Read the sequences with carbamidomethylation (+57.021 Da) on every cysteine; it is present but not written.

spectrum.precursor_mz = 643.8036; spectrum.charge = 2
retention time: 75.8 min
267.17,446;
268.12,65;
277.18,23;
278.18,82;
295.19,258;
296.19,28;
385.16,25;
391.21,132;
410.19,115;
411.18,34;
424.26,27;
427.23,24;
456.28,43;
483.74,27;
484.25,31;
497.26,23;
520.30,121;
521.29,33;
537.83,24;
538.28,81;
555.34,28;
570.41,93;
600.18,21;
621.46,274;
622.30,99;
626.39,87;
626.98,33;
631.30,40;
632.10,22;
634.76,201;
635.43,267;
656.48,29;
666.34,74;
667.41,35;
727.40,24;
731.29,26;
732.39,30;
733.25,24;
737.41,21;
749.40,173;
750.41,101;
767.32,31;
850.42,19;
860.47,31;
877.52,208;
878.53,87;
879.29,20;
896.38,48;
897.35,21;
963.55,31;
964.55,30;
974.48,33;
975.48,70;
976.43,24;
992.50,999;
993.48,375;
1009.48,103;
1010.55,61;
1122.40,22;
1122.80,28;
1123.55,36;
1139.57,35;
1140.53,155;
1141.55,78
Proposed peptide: FFDQQTELMK, 99%
Molecular formula: C58H87N13O18S | Theoretical neutral mass: 1285.6013 Da | Precursor mass error: -6.7 ppm | Explained intensity: 81% | Bonds covered: 9 of 9 | Protein: Protein kinase domain-containing protein (AB1Y20_019018, A0AB34JT94) | Location: 167-176 | Protein's organism: Prymnesium parvum | Measured neutral mass: 1285.593 Da | Order taken from the database: none
What each peak is: a2 = 267.17, b2-H2O = 277.18, y2 = 278.18, b2 = 295.19, y3 = 391.21, b3 = 410.19, b3 isotope = 411.18, y4 = 520.30, b4 = 538.28, y9²⁺ = 570.41, y5 = 621.46, y5 isotope = 622.30, precursor-H2O²⁺ = 634.76, b5 = 666.34, b5 isotope = 667.41, y6-NH3 = 732.39, y6 = 749.40, y6 isotope = 750.41, b6 = 767.32, y7-NH3 = 860.47, y7 = 877.52, y7 isotope = 878.53, b7 = 896.38, b7 isotope = 897.35, y8-H2O = 974.48, y8-NH3 = 975.48, y8-NH3 isotope = 976.43, y8 = 992.50, y8 isotope = 993.48, b8 = 1009.48, b8 isotope = 1010.55, b9-NH3 = 1123.55, y9 = 1139.57, b9 = 1140.53, b9 isotope = 1141.55

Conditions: Derived from Prymnesium parvum. Recorded for this sample: strain: 12B1; material: lyophilized cell pellet; extract: tryptic peptides (urea/SDS lysate). Digestion of the proteins employed trypsin. The spectra come from Orbitrap Fusion, and fragmentation was by CID. MS2 resolution: low (0.5 m/z tolerance).